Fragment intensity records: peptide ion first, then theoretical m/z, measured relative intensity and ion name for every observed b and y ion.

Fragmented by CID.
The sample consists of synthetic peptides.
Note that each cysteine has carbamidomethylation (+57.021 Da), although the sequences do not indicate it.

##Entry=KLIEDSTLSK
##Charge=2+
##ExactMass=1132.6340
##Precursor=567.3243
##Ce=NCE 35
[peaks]
234.1448 <11> "y2"
242.1863 <9> "b2"
268.1579 <1> "y5 2+"
300.1736 <1> "b5 2+"
325.6714 <1> "y6 2+"
343.6896 <1> "b6 2+"
347.2289 <4> "y3"
355.2704 <10> "b3"
390.1927 <1> "y7 2+"
394.2134 <1> "b7 2+"
446.7347 <1> "y8 2+"
448.2766 <4> "y4"
450.7555 <1> "b8 2+"
484.3130 <6> "b4"
494.2715 <1> "b9 2+"
503.2768 <1> "y9 2+"
535.3086 <37> "y5"
599.3399 <19> "b5"
650.3356 <25> "y6"
686.3719 <2> "b6"
779.3781 <47> "y7"
787.4196 <5> "b7"
892.4622 <100> "y8"
900.5037 <16> "b8"
987.5357 <13> "b9"
1005.5463 <73> "y9"
$$$$

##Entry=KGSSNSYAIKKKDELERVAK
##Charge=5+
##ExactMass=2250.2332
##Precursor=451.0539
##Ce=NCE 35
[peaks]
137.0815 <1> "b3 2+"
147.1128 <1> "y1"
158.4447 <1> "y4 3+"
159.1128 <1> "y3 2+"
186.1237 <1> "b2"
201.4589 <1> "y5 3+"
218.1499 <1> "y2"
237.1634 <1> "y4 2+"
237.6190 <1> "b5 2+"
239.1535 <1> "y6 3+"
273.1557 <1> "b3"
281.1350 <2> "b6 2+"
282.1678 <1> "y7 3+"
301.6847 <1> "y5 2+"
317.2183 <1> "y3"
346.1856 <1> "b10 3+"
358.2267 <2> "y6 2+"
360.1878 <2> "b4"
362.6667 <1> "b7 2+"
363.2084 <2> "y9 3+"
388.8839 <1> "b11 3+"
405.9067 <2> "y10 3+"
422.7480 <4> "y7 2+"
431.5822 <8> "b12 3+"
454.7273 <1> "b9 2+"
473.3195 <1> "y4"
474.2307 <4> "b5"
480.2614 <7> "y8 2+"
486.2997 <9> "y12 3+"
509.9788 <100> "y13 3+"
512.9387 <3> "b14 3+"
518.7747 <5> "b10 2+"
544.3090 <15> "y9 2+"
561.2627 <8> "b6"
564.3332 <41> "y14 3+"
582.8222 <2> "b11 2+"
593.3439 <18> "y15 3+"
593.6476 <18> "b16 3+"
602.3621 <2> "y5"
608.3564 <4> "y10 2+"
631.3582 <2> "y16 3+"
646.8697 <1> "b12 2+"
660.3688 <3> "y17 3+"
672.4039 <3> "y11 2+"
678.7041 <1> "b18 3+"
689.3795 <1> "y18 3+"
702.3832 <1> "b19 3+"
704.3832 <1> "b13 2+"
708.3867 <1> "y19 3+"
715.4461 <1> "y6"
724.3260 <1> "b7"
728.9459 <1> "y12 2+"
764.4645 <1> "y13 2+"
795.3632 <1> "b8"
825.4465 <1> "b15 2+"
844.4887 <1> "y7"
889.5121 <1> "y15 2+"
908.4472 <1> "b9"
946.5336 <1> "y16 2+"
959.5156 <1> "y8"
1036.5422 <1> "b10"
1087.6106 <1> "y9"
1164.6372 <1> "b11"
$$$$

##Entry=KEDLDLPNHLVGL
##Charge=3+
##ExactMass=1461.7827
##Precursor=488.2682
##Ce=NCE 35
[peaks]
187.0895 <1> "b3 2+"
189.1234 <10> "y2"
243.6316 <1> "b4 2+"
258.1448 <1> "b2"
288.1918 <1> "y3"
301.1450 <1> "b5 2+"
357.6871 <3> "b6 2+"
373.1718 <1> "b3"
375.2189 <13> "y7 2+"
401.2758 <1> "y4"
406.2134 <1> "b7 2+"
431.7609 <2> "y8 2+"
463.2349 <1> "b8 2+"
531.7643 <1> "b9 2+"
538.3348 <1> "y5"
545.8164 <1> "y10 2+"
588.3064 <6> "b10 2+"
601.2828 <6> "b5"
603.3299 <1> "y11 2+"
637.8406 <100> "b11 2+"
652.3777 <1> "y6"
666.3513 <31> "b12 2+"
714.3668 <5> "b6"
749.4304 <4> "y7"
862.5145 <1> "y8"
925.4625 <1> "b8"
1062.5215 <1> "b9"
1205.6525 <1> "y11"
$$$$

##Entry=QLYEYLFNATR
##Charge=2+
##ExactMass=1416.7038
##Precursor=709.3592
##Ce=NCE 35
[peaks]
242.1499 <7> "b2"
276.1666 <14> "y2"
347.2037 <12> "y3"
361.2032 <1> "y6 2+"
405.2133 <10> "b3"
442.7349 <1> "y7 2+"
461.2467 <52> "y4"
507.2562 <2> "y8 2+"
534.2559 <8> "b4"
588.7878 <12> "y9 2+"
608.3151 <100> "y5"
645.3299 <2> "y10 2+"
697.3192 <5> "b5"
721.3992 <61> "y6"
810.4033 <12> "b6"
884.4625 <65> "y7"
957.4716 <8> "b7"
1013.5051 <31> "y8"
1071.5145 <3> "b8"
1142.5516 <4> "b9"
1176.5684 <49> "y9"
1243.5994 <3> "b10"
1289.6525 <1> "y10"
$$$$

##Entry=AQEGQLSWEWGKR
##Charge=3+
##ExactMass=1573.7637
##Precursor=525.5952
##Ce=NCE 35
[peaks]
152.1106 <1> "y2 2+"
175.1190 <1> "y1"
200.1030 <8> "b2"
273.6610 <1> "y4 2+"
303.2139 <1> "y2"
329.1456 <3> "b3"
338.1823 <1> "y5 2+"
360.2354 <1> "y3"
386.1670 <1> "b4"
431.2219 <1> "y6 2+"
474.7379 <2> "y7 2+"
514.2256 <28> "b5"
531.2800 <1> "y8 2+"
546.3147 <1> "y4"
595.3093 <1> "y9 2+"
623.8200 <23> "y10 2+"
627.3097 <1> "b6"
675.3573 <1> "y5"
688.3413 <100> "y11 2+"
714.3417 <1> "b7"
752.3706 <1> "y12 2+"
861.4366 <1> "y6"
900.4210 <1> "b8"
948.4686 <1> "y7"
1029.4636 <1> "b9"
1061.5527 <1> "y8"
1272.5643 <1> "b11"
$$$$

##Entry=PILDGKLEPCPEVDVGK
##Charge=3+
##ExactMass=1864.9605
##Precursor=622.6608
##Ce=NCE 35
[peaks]
204.1343 <1> "y2"
211.1441 <6> "b2"
259.1526 <1> "y5 2+"
303.2027 <7> "y3"
312.6894 <1> "b6 2+"
324.2282 <2> "b3"
369.2314 <1> "b7 2+"
372.2003 <2> "y7 2+"
418.2296 <1> "y4"
433.7527 <2> "b8 2+"
439.2551 <4> "b4"
452.2157 <1> "y8 2+"
482.2791 <1> "b9 2+"
496.2766 <1> "b5"
500.7420 <11> "y9 2+"
517.2980 <2> "y5"
562.2944 <10> "b10 2+"
565.2634 <1> "y10 2+"
610.8208 <1> "b11 2+"
646.3406 <1> "y6"
675.3421 <1> "b12 2+"
714.3636 <13> "y13 2+"
737.4556 <1> "b7"
743.3934 <17> "y7"
771.8771 <18> "y14 2+"
782.3898 <10> "b14 2+"
828.4191 <100> "y15 2+"
831.9240 <1> "b15 2+"
866.4982 <10> "b8"
884.9611 <9> "y16 2+"
903.4241 <1> "y8"
963.5510 <1> "b9"
1000.4768 <10> "y9"
1123.5817 <1> "b10"
1129.5194 <1> "y10"
1220.6344 <1> "b11"
1242.6035 <1> "y11"
1427.7198 <1> "y13"
1563.7723 <1> "b14"
$$$$

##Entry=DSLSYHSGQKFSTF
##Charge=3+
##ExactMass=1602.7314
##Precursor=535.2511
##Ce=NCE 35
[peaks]
166.0863 <6> "y1"
203.0663 <9> "b2"
267.1339 <2> "y2"
315.1683 <1> "y5 2+"
316.1503 <4> "b3"
352.1559 <1> "b6 2+"
354.1660 <1> "y3"
379.1976 <1> "y6 2+"
395.6719 <1> "b7 2+"
403.1823 <5> "b4"
407.7083 <1> "y7 2+"
424.1827 <1> "b8 2+"
451.2243 <3> "y8 2+"
488.2120 <2> "b9 2+"
501.2344 <2> "y4"
519.7538 <4> "y9 2+"
552.2595 <1> "b10 2+"
566.2457 <1> "b5"
601.2855 <23> "y10 2+"
625.7936 <4> "b11 2+"
629.3293 <3> "y5"
644.8015 <100> "y11 2+"
669.3097 <3> "b12 2+"
701.3435 <83> "y12 2+"
719.8335 <19> "b13 2+"
744.8595 <2> "y13 2+"
757.3879 <1> "y6"
790.3366 <1> "b7"
814.4094 <1> "y7"
847.3581 <1> "b8"
901.4414 <2> "y8"
975.4166 <1> "b9"
1038.5004 <1> "y9"
1103.5116 <1> "b10"
$$$$

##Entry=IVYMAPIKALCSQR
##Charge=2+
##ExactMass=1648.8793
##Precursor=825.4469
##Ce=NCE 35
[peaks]
303.1775 <2> "y2"
376.2231 <8> "b3"
390.2096 <1> "y3"
431.7318 <3> "y7 2+"
488.2738 <1> "y8 2+"
494.2884 <1> "b9 2+"
507.2636 <3> "b4"
536.8002 <12> "y9 2+"
550.2402 <8> "y4"
572.3188 <9> "y10 2+"
578.3007 <5> "b5"
630.8458 <1> "b11 2+"
637.8391 <7> "y11 2+"
663.3243 <8> "y5"
674.3618 <1> "b12 2+"
675.3535 <1> "b6"
719.3707 <45> "y12 2+"
734.3614 <19> "y6"
738.3911 <1> "b13 2+"
768.9049 <7> "y13 2+"
788.4375 <2> "b7"
862.4564 <11> "y7"
916.5325 <1> "b8"
975.5404 <3> "y8"
987.5696 <3> "b9"
1072.5931 <100> "y9"
1100.6537 <2> "b10"
1143.6302 <22> "y10"
1260.6843 <1> "b11"
1274.6708 <6> "y11"
1347.7163 <1> "b12"
1437.7341 <5> "y12"
1475.7749 <1> "b13"
1536.8025 <1> "y13"
$$$$

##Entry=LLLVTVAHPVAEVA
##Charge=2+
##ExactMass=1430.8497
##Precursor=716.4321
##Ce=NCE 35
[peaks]
227.1754 <2> "b2"
318.1660 <1> "y3"
340.2595 <3> "b3"
389.2031 <2> "y4"
397.2138 <1> "y8 2+"
424.2737 <1> "b8 2+"
439.3279 <4> "b4"
488.2715 <1> "y5"
497.2718 <1> "y10 2+"
522.3342 <3> "b10 2+"
540.3755 <3> "b5"
546.8060 <1> "y11 2+"
557.8528 <2> "b11 2+"
585.3243 <7> "y6"
603.3481 <2> "y12 2+"
622.3741 <56> "b12 2+"
639.4440 <8> "b6"
671.9083 <100> "b13 2+"
722.3832 <1> "y7"
793.4203 <13> "y8"
847.5400 <9> "b8"
892.4887 <5> "y9"
944.5928 <1> "b9"
993.5364 <12> "y10"
1043.6611 <7> "b10"
1092.6047 <4> "y11"
1114.6982 <6> "b11"
1205.6888 <3> "y12"
1243.7408 <36> "b12"
1318.7729 <1> "y13"
1342.8093 <1> "b13"
$$$$

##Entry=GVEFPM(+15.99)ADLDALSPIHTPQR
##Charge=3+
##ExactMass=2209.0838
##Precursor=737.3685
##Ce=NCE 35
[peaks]
251.1426 <1> "y4 2+"
286.1397 <3> "b3"
303.1775 <1> "y2"
319.6721 <1> "y5 2+"
376.2141 <1> "y6 2+"
400.2303 <1> "y3"
424.7405 <1> "y7 2+"
433.2082 <5> "b4"
501.2780 <1> "y4"
530.2609 <1> "b5"
560.3171 <2> "y10 2+"
617.8306 <1> "y11 2+"
638.3369 <1> "y5"
674.3726 <1> "y12 2+"
677.2963 <1> "b6"
748.3334 <1> "b7"
751.4210 <1> "y6"
767.4046 <2> "y14 2+"
840.9223 <3> "y15 2+"
848.4737 <1> "y7"
855.4138 <1> "b16 2+"
863.3604 <1> "b8"
889.4487 <100> "y16 2+"
905.9376 <1> "b17 2+"
935.5057 <1> "y8"
954.4641 <1> "b18 2+"
962.9829 <35> "y17 2+"
976.4445 <1> "b9"
1018.4933 <4> "b19 2+"
1027.5043 <18> "y18 2+"
1048.5898 <1> "y9"
1091.4714 <1> "b10"
1119.6270 <1> "y10"
1162.5085 <1> "b11"
1234.6538 <1> "y11"
1275.5925 <1> "b12"
1347.7379 <1> "y12"
1362.6246 <1> "b13"
1462.7649 <1> "y13"
1533.8020 <1> "y14"
1572.7615 <1> "b15"
1924.9586 <1> "y17"
$$$$

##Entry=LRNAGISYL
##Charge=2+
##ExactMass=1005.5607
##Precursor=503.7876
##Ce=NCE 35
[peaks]
228.1399 <1> "b4 2+"
270.1924 <3> "b2"
295.1652 <28> "y2"
313.1927 <1> "b6 2+"
382.1973 <41> "y3"
384.2354 <3> "b3"
438.2403 <67> "b8 2+"
447.2456 <5> "y8 2+"
455.2725 <7> "b4"
495.2813 <22> "y4"
512.2939 <4> "b5"
552.3028 <3> "y5"
623.3399 <2> "y6"
625.3780 <100> "b6"
712.4100 <45> "b7"
737.3828 <5> "y7"
875.4734 <33> "b8"
893.4839 <1> "y8"
$$$$